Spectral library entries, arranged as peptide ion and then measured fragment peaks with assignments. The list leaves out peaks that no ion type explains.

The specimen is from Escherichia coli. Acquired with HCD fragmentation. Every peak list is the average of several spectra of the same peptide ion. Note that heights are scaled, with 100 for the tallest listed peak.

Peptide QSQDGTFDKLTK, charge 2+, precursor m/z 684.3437
-----
• 101.071 [23] a1
• 120.081 [8] imm. F
• 129.102 [54] y1-H2O
• 130.086 [12] y1-NH3
• 147.113 [27] y1
• 188.102 [7] a2
• 198.087 [11] b2-H2O
• 199.071 [6] b2-NH3
• 216.098 [10] b2
• 248.160 [22] y2
• 326.138 [6] b3-H2O
• 361.242 [8] y3
• 441.170 [10] b4-H2O
• 442.161 [6] b4-NH3
• 455.254 [9] y8++
• 489.338 [13] y4
• 512.771 [6] y9++
• 567.786 [6] y10-H2O++
• 586.366 [33] y5-H2O
• 604.363 [6] y5
• 620.320 [8] y11++
• 620.817 [9] y11++ iso1
• 675.336 [51] p-H2O++
• 675.834 [100] p-NH3++
• 751.435 [12] y6
• 861.340 [7] b8-H2O
• 909.498 [20] y8
• 1024.526 [17] y9
-----
Confidence: very high, 99%

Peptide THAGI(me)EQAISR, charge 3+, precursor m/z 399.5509
-----
• 158.092 [26] y1-NH3
• 175.087 [14] b4-H2O++
• 175.119 [100] y1
• 221.104 [6] b2-H2O
• 239.114 [52] b2
• 245.125 [26] y2-NH3
• 262.152 [64] y2
• 278.664 [7] y5-H2O++
• 292.140 [6] b3-H2O
• 310.151 [24] b3
• 367.173 [47] b4
• 375.236 [57] y3
• 446.273 [65] y4
• 466.279 [26] a5
• 476.262 [8] b5-H2O
• 494.273 [32] b5
• 557.305 [27] y5-NH3
• 574.332 [22] y5
• 623.316 [17] b6
-----
Confidence: very high, 99%

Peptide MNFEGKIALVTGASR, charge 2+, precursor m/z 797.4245
-----
• 104.053 [18] imm. M
• 120.081 [20] imm. F
• 175.120 [22] y1
• 246.090 [64] b2
• 315.166 [10] internal-EGK
• 393.159 [43] b3
• 491.257 [43] y5
• 522.203 [19] b4
• 536.829 [17] y11++
• 590.323 [34] y6
• 674.891 [23] y13++
• 703.414 [35] y7
• 707.320 [11] b6
• 731.912 [17] y14++
• 774.447 [100] y8
• 788.432 [29] p-H2O++
• 788.919 [23] p-NH3++
• 802.399 [15] b7-H2O
• 820.407 [24] b7
• 887.534 [84] y9
• 891.446 [14] b8
• 1015.648 [15] y10
• 1072.648 [69] y11
• 1201.702 [28] y12
• 1348.777 [13] y13
-----
Confidence: very high, 99%

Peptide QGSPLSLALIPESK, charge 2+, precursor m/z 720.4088
-----
• 101.071 [15] a1
• 102.055 [8] imm. E
• 129.102 [63] y1-H2O
• 130.086 [27] y1-NH3
• 147.113 [43] y1
• 158.092 [10] a2
• 168.077 [14] b2-H2O
• 169.061 [22] b2-NH3
• 186.087 [27] b2
• 216.133 [14] y2-H2O
• 234.145 [60] y2
• 255.109 [18] b3-H2O
• 256.092 [18] b3-NH3
• 273.119 [16] b3
• 345.177 [8] y3-H2O
• 353.147 [10] b4-NH3
• 442.232 [10] y4-H2O
• 460.240 [100] y4
• 573.321 [9] y5
• 736.401 [10] b8-H2O
• 757.439 [8] y7
• 849.482 [12] b9-H2O
• 957.568 [10] y9
-----
Confidence: very high, 99%